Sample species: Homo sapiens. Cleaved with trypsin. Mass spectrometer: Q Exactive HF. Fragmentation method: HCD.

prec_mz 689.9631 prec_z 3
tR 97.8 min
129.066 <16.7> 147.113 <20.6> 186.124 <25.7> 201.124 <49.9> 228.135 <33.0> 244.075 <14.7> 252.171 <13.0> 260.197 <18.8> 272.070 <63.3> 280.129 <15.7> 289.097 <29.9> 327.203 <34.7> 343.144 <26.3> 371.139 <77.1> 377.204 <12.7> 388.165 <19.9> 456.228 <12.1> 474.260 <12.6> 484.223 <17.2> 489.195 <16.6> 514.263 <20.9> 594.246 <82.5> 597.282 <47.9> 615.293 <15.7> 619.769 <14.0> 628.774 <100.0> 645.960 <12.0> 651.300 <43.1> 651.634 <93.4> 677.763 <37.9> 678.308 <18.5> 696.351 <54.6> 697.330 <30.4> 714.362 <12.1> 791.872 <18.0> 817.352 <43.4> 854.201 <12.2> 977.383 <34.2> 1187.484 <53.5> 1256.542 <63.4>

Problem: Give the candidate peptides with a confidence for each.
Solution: QC(cam)VINVPS(ph)LC(cam)GMDHTEK [99%]

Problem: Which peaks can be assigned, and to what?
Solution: 628.774 [y11-H3PO4++]; 371.139 [b3-NH3]; 1256.542 [y11-H3PO4]; 272.070 [b2-NH3]; 696.351 [b6-H2O]; 597.282 [b5-H2O]; 817.352 [y7]; 677.763 [y11++]; 327.203 [int(VIN)]; 977.383 [y8]; 228.135 [int(IN)]; 697.330 [b6-NH3]; 289.097 [b2]; 514.263 [y4]; 147.113 [y1]; 388.165 [b3]; 678.308 [y12-H3PO4++]; 791.872 [y14-H3PO4++]; 484.223 [b4-NH3]; 489.195 [y8++]; 615.293 [b5]; 377.204 [y3]; 714.362 [b6]

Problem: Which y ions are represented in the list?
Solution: y1, y3, y4, y7, y8 and y11.

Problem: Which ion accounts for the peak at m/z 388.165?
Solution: The peak at m/z 388.165 is b3: the first 3 residues (QCV), charge 1+.

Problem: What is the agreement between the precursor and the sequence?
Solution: Error in ppm: +2.4 (calculated m/z 689.9614).